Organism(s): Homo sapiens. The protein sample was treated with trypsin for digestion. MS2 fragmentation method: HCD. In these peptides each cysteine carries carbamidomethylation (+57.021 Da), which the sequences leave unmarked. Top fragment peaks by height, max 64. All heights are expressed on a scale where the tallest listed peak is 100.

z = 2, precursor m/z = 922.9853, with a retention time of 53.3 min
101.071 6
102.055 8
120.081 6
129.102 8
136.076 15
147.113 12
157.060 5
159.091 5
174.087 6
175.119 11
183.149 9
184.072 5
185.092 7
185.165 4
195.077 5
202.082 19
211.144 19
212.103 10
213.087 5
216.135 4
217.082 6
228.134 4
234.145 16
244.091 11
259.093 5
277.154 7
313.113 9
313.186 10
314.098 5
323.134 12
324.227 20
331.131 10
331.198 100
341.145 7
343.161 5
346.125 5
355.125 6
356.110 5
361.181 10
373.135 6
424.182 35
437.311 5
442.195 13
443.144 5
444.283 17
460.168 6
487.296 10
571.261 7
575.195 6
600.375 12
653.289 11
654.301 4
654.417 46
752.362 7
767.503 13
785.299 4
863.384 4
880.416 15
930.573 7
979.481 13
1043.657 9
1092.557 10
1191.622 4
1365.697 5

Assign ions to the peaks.
- 147.113: y1 +K
- 234.145: y2 +S
- 331.198: y3 +P
- 444.283: y4 +L
- 654.417: y6 +PL
- 767.503: y7 +L
- 930.573: y8 +Y
- 1043.657: y9 +L
- 202.082: b2 +NS
- 460.168: b4 +EE
- 575.195: b5 +D
- 129.102: y1-H2O
- 216.135: y2-H2O
- 313.186: y3-H2O
- 184.072: b2-H2O
- 313.113: b3-H2O
- 314.098: b3-NH3
- 443.144: b4-NH3
- 785.299: b7-NH3
- 174.087: a2
- 183.149: int. LP-CO
- 185.092: int. PS
- 211.144: int. LP
- 217.082: int. SE
- 228.134: int. QV
- 244.091: int. DQ
- 259.093: int. EE
- 277.154: int. LY
- 324.227: int. LPL
- 343.161: int. DQV
- 346.125: int. SEE
- 355.125: int. EDQ-H2O
- 373.135: int. EDQ
- 437.311: int. LPLL
- 487.296: int. LYLP
- 101.071: Imm-Q
- 102.055: Imm-E
- 136.076: Imm-Y

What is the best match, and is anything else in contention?
NSEEDQVLYLPLLPSK
Probability: 0.99
Also possible: none

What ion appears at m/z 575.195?
The signal at m/z 575.195 is annotated b5: the first 5 residues (NSEED), charge 1+.

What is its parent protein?
Cilia- and flagella- associated protein 210 (CFAP210, Q0VFZ6), residues 26 to 41.